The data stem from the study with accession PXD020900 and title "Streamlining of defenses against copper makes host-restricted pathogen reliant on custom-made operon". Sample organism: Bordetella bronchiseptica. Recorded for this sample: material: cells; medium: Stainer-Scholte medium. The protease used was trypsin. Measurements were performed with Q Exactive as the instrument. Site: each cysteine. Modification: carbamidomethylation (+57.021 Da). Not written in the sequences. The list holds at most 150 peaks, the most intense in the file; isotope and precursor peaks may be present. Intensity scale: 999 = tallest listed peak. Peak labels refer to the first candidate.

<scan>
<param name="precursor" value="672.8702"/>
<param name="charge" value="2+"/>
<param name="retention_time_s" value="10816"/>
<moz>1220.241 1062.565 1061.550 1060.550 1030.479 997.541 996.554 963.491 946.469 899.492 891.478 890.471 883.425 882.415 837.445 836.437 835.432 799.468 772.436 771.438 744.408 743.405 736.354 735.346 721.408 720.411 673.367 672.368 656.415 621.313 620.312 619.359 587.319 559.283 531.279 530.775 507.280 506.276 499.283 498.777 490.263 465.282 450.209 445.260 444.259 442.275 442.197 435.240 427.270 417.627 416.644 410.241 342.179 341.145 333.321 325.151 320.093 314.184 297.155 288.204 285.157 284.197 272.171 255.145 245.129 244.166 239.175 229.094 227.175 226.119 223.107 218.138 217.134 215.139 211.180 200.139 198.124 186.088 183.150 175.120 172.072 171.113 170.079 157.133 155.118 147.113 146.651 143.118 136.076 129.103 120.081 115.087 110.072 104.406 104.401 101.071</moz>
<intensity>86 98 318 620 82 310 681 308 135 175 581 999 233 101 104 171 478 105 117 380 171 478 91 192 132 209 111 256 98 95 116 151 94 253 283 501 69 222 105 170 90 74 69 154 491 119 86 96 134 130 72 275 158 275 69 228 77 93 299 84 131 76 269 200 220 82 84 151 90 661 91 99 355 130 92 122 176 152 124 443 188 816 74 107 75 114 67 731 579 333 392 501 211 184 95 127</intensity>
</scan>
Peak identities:
F immonium 120.081
a2 143.118
b2 171.113
y1 175.120
internal-GNG 229.094
y2-17 255.145
y2 272.171
b3 285.157
a4 314.184
b4-17 325.151
b4 342.179
y4 444.259
y4 iso1 445.260
y5 559.283
y7 743.405
y7 iso1 744.408
y8 890.471
y8 iso1 891.478
Assignment: LGNGLFALDATPR
Confidence: secure
Molecular formula: C60H97N17O18
Calculated monoisotopic mass: 1343.7197 Da
Precursor mass error: +4.5 ppm
Share of listed intensity explained: 32%
Bonds covered: 9 of 12
Species: Bordetella bronchiseptica
Order not shown by the fragments: L1-G2, A7-L8, A10-T11
Probably co-isolated: GILPQDTLAM(+15.99)LR, 2+, precursor 672.37. Ions: b3 284.197, y2 288.204, y3 435.240, y4 506.276, y5 619.359, y6 720.411, y7 835.432, y8 963.491, y9 1060.550